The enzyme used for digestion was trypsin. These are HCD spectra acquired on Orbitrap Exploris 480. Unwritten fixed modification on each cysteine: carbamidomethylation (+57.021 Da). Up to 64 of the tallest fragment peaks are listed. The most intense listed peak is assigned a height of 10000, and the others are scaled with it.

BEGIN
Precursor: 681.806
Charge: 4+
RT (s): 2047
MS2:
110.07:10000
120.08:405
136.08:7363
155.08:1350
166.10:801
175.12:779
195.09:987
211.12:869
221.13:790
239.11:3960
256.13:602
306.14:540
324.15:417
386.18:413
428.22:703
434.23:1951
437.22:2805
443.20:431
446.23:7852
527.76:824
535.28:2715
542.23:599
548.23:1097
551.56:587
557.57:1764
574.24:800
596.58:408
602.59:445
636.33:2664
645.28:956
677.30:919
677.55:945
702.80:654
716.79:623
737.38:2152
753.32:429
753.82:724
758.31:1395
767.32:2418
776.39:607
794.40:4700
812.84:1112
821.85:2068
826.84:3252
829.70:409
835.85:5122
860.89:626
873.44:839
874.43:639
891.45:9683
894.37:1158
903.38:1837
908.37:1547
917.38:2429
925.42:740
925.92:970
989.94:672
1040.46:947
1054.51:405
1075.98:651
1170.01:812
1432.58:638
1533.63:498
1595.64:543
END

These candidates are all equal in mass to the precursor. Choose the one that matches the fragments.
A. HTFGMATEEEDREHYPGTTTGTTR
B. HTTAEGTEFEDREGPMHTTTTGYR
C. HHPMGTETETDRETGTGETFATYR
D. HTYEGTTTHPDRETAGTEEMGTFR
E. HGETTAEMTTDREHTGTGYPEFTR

A, HTFGMATEEEDREHYPGTTTGTTR.

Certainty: 0.99
Assigned peaks: y1 = 175.12; y4 = 434.23; y5 = 535.28; y6 = 636.33; y7 = 737.38; y8 = 794.40; y9 = 891.45; y9^2+ = 446.23; y10 = 1054.51; y10^2+ = 527.76; y15^2+ = 860.89; y16^2+ = 925.42; y17^2+ = 989.94; y18^2+ = 1040.46; y19^2+ = 1075.98; y21^2+ = 1170.01; b2 = 239.11; b3 = 386.18; b4 = 443.20; b5 = 574.24; b6 = 645.28; b12^2+ = 702.80; b13 = 1533.63; b13^2+ = 767.32; b14^2+ = 835.85; b14^3+ = 557.57; b15^2+ = 917.38; y8-H2O = 776.39; y9-H2O = 873.44; y9-NH3 = 874.43; y9-H2O^2+ = 437.22; b13-H2O^2+ = 758.31; b14-H2O^2+ = 826.84; b15-H2O^2+ = 908.37; a2 = 211.12; prec-H2O^4+ = 677.30; prec-NH3^4+ = 677.55; internal-PG = 155.08; internal-PGT = 256.13; internal-TFG = 306.14; imm(H) = 110.07; imm(F) = 120.08; imm(Y) = 136.08; y16^2+ M+1 = 925.92